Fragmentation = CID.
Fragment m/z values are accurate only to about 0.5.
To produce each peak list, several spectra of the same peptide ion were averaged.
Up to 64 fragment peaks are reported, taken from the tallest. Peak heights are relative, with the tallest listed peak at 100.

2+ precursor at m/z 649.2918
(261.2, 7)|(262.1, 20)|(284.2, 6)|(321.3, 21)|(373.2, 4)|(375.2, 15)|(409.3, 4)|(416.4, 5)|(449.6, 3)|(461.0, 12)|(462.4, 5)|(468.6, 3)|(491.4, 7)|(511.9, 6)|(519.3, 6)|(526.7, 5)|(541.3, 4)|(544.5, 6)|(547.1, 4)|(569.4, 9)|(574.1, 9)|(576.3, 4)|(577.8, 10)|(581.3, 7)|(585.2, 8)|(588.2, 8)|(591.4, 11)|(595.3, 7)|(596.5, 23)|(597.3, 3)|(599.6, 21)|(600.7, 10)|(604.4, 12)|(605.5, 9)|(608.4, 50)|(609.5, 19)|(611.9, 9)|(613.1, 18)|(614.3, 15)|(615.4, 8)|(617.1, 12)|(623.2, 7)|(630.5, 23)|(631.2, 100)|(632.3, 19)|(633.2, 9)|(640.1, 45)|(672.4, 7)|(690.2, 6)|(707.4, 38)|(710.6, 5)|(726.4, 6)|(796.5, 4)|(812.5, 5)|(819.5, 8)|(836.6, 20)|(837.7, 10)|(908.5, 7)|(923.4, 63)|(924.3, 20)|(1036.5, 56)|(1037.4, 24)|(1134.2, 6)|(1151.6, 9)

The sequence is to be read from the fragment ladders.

Precursor: m/z 649.2918; charge: 2+; neutral mass: 1296.569 Da.

The y-ion series, read from the C-terminus, with a start of 19.018 (water plus a proton):
y2 261.2: +242.2 = a gap, perhaps E + L/I, or K/Q + N
y? 608.4: +347.2 = residues left unassigned
y? 707.4: +99.0 = V
y? 836.6: +129.2 = E
y? 923.4: +86.8 = S
y? 1036.5: +113.1 = L/I
Mass difference, last y ion to MH+: 261.1 = a gap, perhaps F + N, or M(+15.99) + N

Reading from the N-terminal end, the b series starts at a proton (1.007):
b2 262.1: +261.1 = a gap, perhaps F + N, or M(+15.99) + N
b3 375.2: +113.1 = L/I
b5 591.4: +216.2 = a gap, perhaps C + L/I, or D + T, or E + S
b? 908.5: +317.1 = a gap, perhaps M + W
b? 1151.6: +243.1 = a gap, perhaps D + K/Q, or E + N, or G + W, or R + S
From: last b ion; to: whole peptide (MH+ - H2O); difference: 128.0 = K/Q

Given the precursor mass, the b ion at 908.5 and the y ion at 608.4 break bonds that are 218.3 apart: a gap, perhaps A + F, or A + M(+15.99), or C + D, or M + S
Given the precursor mass, the b ion at 908.5 and the y ion at 261.2 break bonds that are 128.9 apart: E
Given the precursor mass, the b ion at 1151.6 and the y ion at 261.2 break bonds that are 114.2 apart: N

Putting the steps together: [261.1 Da]LSEV[218.3 Da]EN(K/Q). This is not a full sequence. L = Leu or Ile.

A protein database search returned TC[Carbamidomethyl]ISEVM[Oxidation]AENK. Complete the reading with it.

261.1 Da is TC[Carbamidomethyl], whose residues add up to 261.078.
218.3 Da is M[Oxidation]A, whose residues add up to 218.073.
The peptide's calculated mass is 1296.569 Da.

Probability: 99%
Fragment annotation:
261.2 → y2
262.1 → b2
373.2 → y3-NH3
375.2 → b3
591.4 → b5
608.4 → y5
609.5 → y5 isotope
640.1 → precursor-H2O++
672.4 → b6-H2O
707.4 → y6
836.6 → y7
837.7 → y7 isotope
908.5 → b8
923.4 → y8
924.3 → y8 isotope
1036.5 → y9
1151.6 → b10